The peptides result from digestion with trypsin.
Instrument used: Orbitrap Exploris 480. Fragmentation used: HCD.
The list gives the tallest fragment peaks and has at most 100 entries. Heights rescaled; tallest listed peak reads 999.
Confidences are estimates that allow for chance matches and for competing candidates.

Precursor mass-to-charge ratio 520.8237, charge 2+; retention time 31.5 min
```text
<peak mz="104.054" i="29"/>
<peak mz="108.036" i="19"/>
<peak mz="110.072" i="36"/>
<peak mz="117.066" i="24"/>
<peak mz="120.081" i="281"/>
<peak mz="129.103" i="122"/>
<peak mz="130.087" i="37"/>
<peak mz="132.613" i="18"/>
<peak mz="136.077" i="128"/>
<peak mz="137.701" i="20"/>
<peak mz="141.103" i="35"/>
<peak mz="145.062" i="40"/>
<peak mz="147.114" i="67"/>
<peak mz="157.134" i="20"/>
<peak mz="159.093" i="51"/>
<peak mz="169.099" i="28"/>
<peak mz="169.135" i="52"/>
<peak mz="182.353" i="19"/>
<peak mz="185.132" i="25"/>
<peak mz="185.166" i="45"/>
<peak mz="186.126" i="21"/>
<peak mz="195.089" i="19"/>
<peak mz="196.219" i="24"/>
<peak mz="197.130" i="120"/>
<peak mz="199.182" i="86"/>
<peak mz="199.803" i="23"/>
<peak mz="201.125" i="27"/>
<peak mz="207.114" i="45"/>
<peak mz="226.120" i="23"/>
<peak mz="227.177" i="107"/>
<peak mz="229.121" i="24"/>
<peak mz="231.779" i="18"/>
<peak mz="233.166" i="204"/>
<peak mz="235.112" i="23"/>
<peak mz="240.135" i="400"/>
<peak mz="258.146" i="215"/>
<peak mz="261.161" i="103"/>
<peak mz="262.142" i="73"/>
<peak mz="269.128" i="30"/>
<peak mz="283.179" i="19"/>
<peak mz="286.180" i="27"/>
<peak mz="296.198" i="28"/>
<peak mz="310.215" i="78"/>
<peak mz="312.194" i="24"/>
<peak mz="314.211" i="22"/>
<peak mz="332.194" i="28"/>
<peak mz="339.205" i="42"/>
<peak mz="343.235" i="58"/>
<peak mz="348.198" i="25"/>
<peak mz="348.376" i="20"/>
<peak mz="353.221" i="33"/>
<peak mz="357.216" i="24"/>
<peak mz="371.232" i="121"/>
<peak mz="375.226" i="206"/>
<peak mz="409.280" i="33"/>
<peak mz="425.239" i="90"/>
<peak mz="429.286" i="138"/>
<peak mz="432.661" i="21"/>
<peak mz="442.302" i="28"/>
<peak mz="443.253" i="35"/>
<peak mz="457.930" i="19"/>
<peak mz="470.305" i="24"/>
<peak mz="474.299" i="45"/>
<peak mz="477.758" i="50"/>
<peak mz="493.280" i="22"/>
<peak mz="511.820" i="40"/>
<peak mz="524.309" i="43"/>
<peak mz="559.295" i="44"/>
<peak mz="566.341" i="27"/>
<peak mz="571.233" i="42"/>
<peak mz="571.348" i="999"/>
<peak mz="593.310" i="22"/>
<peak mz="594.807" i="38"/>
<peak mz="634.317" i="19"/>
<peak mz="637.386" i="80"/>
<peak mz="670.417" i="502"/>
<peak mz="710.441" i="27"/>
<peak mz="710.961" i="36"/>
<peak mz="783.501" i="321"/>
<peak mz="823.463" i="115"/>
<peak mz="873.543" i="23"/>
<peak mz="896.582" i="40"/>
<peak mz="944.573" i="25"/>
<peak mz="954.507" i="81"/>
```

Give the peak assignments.
  147.114 y1 +K
  262.142 y2 +D
  375.226 y3 +L
  474.299 y4 +V
  571.348 y5 +P
  286.180 y5++
  670.417 y6 +V
  783.501 y7 +L
  896.582 y8 +L
  145.062 b2 +GS
  258.146 b3 +L
  371.232 b4 +L
  470.305 b5 +V
  129.103 y1-H2O
  130.087 y1-NH3
  357.216 y3-H2O
  240.135 b3-H2O
  353.221 b4-H2O
  117.066 a2
  343.235 a4
  511.820 p-H2O++
  169.135 internal VP-CO
  197.130 internal VP
  199.182 internal LL-CO
  201.125 internal SL
  227.177 internal LL
  229.121 internal LD
  296.198 internal VPV
  310.215 internal LVP
  314.211 internal SLL

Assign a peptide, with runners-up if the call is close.
GSLLVPVLDK 0.99